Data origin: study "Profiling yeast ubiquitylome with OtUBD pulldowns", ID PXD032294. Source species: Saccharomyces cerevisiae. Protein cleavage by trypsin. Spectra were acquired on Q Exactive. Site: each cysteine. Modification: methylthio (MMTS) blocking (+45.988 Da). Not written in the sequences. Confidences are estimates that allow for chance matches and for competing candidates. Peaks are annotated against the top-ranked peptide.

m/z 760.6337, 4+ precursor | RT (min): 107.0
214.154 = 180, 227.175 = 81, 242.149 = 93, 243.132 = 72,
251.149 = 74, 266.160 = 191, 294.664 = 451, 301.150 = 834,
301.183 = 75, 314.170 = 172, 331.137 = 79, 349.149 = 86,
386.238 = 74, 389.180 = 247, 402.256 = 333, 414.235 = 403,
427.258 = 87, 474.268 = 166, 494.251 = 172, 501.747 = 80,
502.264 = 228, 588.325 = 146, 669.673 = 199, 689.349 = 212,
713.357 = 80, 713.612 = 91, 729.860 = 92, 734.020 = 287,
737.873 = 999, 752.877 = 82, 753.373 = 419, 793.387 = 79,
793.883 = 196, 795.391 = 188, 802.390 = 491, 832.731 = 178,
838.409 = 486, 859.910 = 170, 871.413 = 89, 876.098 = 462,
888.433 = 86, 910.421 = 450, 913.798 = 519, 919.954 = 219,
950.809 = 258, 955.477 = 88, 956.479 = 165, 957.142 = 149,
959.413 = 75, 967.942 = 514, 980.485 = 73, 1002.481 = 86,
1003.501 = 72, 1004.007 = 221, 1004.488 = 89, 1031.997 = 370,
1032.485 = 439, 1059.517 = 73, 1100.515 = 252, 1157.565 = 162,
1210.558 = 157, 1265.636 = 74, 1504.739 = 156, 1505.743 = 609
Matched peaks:
y3 402.256
y5 588.325
y5²⁺ 294.664
y8 888.433
y9²⁺ 494.251
y13²⁺ 689.349
y14²⁺ 737.873
y15²⁺ 802.390
y16²⁺ 859.910
y17²⁺ 910.421
y18²⁺ 967.942
y19²⁺ 1031.997
y20²⁺ 1100.515
y20³⁺ 734.020
y22³⁺ 795.391
y23³⁺ 838.409
y24³⁺ 876.098
y25³⁺ 913.798
y26³⁺ 956.479
b3 301.150
b4 414.235
y8-NH3 871.413
y15-H2O²⁺ 793.387
y15-NH3²⁺ 793.883
a4 386.238
int. QL-CO 214.154
int. LI 227.175
int. QL 242.149
int. IE 243.132
int. LH 251.149
int. HK 266.160
int. IEA 314.170
int. PSGF 389.180
int. LIEA 427.258
ID: TAQLIEALHKDTDEPSGFVVANDADARR
How sure: very strong
Formula: C129H207N39O46; Mass error: -0.0 ppm; Share of listed intensity explained: 66%; Bonds covered: 17 of 27; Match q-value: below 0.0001; Organism: Saccharomyces cerevisiae; Order not fixed by the main ion series: T1-A2, A7-L8, S16-V19, A21-D23, A24-D25, A26-R28